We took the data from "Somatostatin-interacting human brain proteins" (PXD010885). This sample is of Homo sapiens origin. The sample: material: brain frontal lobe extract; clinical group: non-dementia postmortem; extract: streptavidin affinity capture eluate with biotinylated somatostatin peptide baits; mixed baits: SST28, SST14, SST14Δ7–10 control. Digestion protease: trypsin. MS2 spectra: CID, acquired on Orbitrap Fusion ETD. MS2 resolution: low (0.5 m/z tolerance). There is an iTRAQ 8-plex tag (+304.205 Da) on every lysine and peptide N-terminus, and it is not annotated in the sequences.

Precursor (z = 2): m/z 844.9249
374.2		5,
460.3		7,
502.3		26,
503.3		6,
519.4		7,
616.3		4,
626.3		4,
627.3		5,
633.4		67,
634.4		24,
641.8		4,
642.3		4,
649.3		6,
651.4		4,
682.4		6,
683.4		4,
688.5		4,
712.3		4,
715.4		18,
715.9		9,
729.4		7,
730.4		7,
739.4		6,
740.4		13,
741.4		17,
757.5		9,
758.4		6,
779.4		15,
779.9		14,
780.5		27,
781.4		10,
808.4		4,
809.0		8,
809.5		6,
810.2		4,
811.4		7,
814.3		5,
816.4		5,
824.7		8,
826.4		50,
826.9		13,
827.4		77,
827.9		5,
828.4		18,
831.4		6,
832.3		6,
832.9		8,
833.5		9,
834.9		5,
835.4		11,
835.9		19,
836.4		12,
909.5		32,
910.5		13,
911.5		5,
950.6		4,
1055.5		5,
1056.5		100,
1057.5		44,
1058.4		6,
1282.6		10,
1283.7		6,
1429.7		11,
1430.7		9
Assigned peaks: y7 at 909.5, y8 +F at 1056.5, b2 +DV at 519.4, b8 at 1282.6, b9 +F at 1429.7, b2-NH3 at 502.3, y5 or b3 at 633.4, b4 or y6 at 780.5, parent-H2O++ at 835.9, b2-NH3 isotope at 503.3, y7 isotope at 910.5, y8 isotope at 1057.5, b8 isotope at 1283.7, b9 isotope at 1430.7
Candidate sequences:
1. DVNFEFPEFQL, probability 0.99
Modified residues: only the fixed ones; Chemical formula: C73[13C]7H113N16[15N]O23; Precursor mass error: -2.8 ppm; Share of listed intensity explained: 43%; Bond coverage: 5 of 10; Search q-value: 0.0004; From protein: Small ribosomal subunit protein eS7 (RPS7, P62081); Position in protein: 184-194; Protein's organism: Homo sapiens; Measured neutral mass: 1687.835 Da